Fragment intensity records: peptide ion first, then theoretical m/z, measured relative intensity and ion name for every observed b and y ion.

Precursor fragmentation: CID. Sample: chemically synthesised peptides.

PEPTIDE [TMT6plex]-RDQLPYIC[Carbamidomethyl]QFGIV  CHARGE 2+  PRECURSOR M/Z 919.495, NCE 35
386.271	3	b1
501.298	16	b2
501.782	5	b6++
558.324	3	b7++
563.319	1	y5
629.357	8	b3
638.339	5	b8++
702.369	33	b9++
723.349	3	y6
742.441	28	b4
775.903	33	b10++
804.414	86	b11++
836.433	5	y7
839.494	20	b5
860.956	100	b12++
999.497	16	y8
1002.557	11	b6
1096.550	16	y9
1115.641	19	b7
1209.634	4	y10
1275.672	2	b8
1337.692	1	y11
1403.730	2	b9
1550.799	1	b10
1607.820	3	b11

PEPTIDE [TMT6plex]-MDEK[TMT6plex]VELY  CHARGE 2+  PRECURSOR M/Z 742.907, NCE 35
361.211	3	b1
476.238	21	b2
481.773	9	b4++
531.307	14	b5++
562.805	2	y7++
595.828	100	b6++
605.280	6	b3
652.370	55	b7++
880.534	6	y5
962.538	1	b4
1009.577	16	y6
1061.607	1	b5
1124.604	6	y7
1190.649	1	b6

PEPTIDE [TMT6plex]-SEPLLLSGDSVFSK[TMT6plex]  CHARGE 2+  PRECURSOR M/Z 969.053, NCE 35
317.202	10	b1
376.276	12	y1
446.245	55	b2
463.308	22	y2
543.298	9	b3
610.376	37	y3
656.382	41	b4
709.445	9	y4
746.435	2	y12++
769.466	65	b5
796.477	100	y5
882.550	48	b6
911.504	9	y6
969.582	2	b7
1026.603	4	b8
1055.557	74	y8
1141.630	64	b9
1168.641	52	y9
1228.662	8	b10
1281.725	21	y10
1327.731	10	b11
1394.809	3	y11
1474.799	11	b12
1491.862	64	y12
1561.831	4	b13
1620.905	5	y13

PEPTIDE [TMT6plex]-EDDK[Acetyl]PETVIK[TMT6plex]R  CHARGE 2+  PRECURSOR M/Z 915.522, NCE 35
359.213	6	b1
423.292	2	y5++
474.240	29	b2
532.377	4	y2
536.340	7	y7++
589.267	100	b3
621.393	35	y8++
645.461	6	y3
678.906	32	y9++
736.420	12	y10++
744.529	4	y4
759.372	28	b4
828.466	21	b10++
845.577	19	y5
856.425	3	b5
974.620	3	y6
985.468	11	b6
1071.672	36	y7
1086.515	5	b7
1185.584	3	b8
1241.778	79	y8
1298.668	4	b9
1356.805	19	y9
1471.832	5	y10
1655.926	8	b10

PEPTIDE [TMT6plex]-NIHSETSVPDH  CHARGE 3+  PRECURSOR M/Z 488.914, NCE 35
156.077	35	y1
271.104	5	y2
297.682	24	b3++
341.198	27	b4++
344.213	5	b1
368.156	30	y3
392.677	8	y7++
405.719	30	b5++
436.193	5	y8++
456.243	54	b6++
457.297	54	b2
467.225	100	y4
499.759	11	b7++
504.723	5	y9++
549.293	19	b8++
554.257	14	y5
594.356	30	b3
597.819	8	b9++
655.305	76	y6
681.388	3	b4
784.347	5	y7
871.379	14	y8

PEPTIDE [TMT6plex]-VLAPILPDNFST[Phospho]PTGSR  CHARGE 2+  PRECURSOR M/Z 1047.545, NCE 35
319.172	6	y3
329.239	32	b1
420.220	2	y4
442.323	70	b2
466.697	2	y8++
513.360	100	b3
517.273	92	y5
523.719	3	y9++
610.413	11	b4
629.759	9	y11++
686.301	5	y12++
698.287	10	y6
723.497	34	b5
742.843	7	y13++
785.319	13	y7
791.369	11	y14++
826.888	9	y15++
836.581	80	b6
883.430	20	y16++
932.387	29	y8
933.633	20	b7
1048.660	8	b8
1161.457	14	y10
1162.703	14	b9
1258.510	34	y11
1309.772	12	b10
1371.594	9	y12
1396.804	12	b11
1484.678	23	y13
1577.818	2	b12
1581.731	45	y14
1652.768	18	y15
1765.852	18	y16
1775.918	2	b14
1832.940	1	b15
1919.972	7	b16

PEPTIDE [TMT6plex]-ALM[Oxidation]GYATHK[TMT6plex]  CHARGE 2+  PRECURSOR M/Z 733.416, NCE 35
301.207	18	b1
376.276	78	y1
414.291	25	b2
453.256	5	y6++
513.335	39	y2
526.773	9	y7++
545.781	3	b8++
561.327	19	b3
583.315	10	y8++
614.382	42	y3
618.348	12	b4
685.419	100	y4
781.412	19	b5
848.483	9	y5
852.449	16	b6
905.504	29	y6
953.496	16	b7
1052.540	18	y7
1090.555	24	b8
1165.624	15	y8

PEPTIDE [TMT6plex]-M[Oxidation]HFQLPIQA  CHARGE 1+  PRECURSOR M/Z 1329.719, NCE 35
514.265	3	b2
661.333	11	b3
789.392	29	b4
902.476	100	b5
953.520	11	y8
999.528	2	b6
1112.612	19	b7
1240.671	38	b8

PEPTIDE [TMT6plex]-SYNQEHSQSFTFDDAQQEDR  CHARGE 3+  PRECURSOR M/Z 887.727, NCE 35
317.202	6	b1
338.156	3	y5++
419.188	6	y3
431.188	3	y7++
480.266	9	b2
488.702	3	y8++
494.738	18	b6++
538.254	21	b7++
547.247	9	y4
562.236	3	y9++
594.308	6	b3
602.283	39	b8++
612.760	6	y10++
645.799	24	b9++
675.306	27	y5
686.294	6	y11++
719.333	9	b10++
722.367	12	b4
729.810	21	y12++
746.343	36	y6
769.857	24	b11++
793.840	9	y13++
837.356	45	y14++
843.391	79	b12++
851.410	100	b5
861.370	39	y7
900.905	15	b13++
905.885	6	y15++
958.418	42	b14++
970.406	3	y16++
976.397	30	y8
988.469	15	b6
993.937	6	b15++
1034.436	6	y17++
1057.966	12	b16++
1075.501	6	b7
1121.996	9	b17++
1123.465	30	y9
1172.989	9	y19++
1186.517	15	b18++
1224.513	39	y10
1244.030	15	b19++
1371.581	15	y11
1458.613	18	y12
1586.672	6	y13
1673.704	12	y14

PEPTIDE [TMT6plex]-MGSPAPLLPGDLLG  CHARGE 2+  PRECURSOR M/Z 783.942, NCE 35
361.211	2	b1
418.232	1	b2
505.264	5	b3
571.309	81	y6
673.354	12	b5
684.393	21	y7
797.477	2	y8
883.491	19	b7
894.529	9	y9
996.575	100	b8
1062.619	5	y11
1149.651	1	y12
1150.649	1	b10
1206.673	5	y13
1265.676	1	b11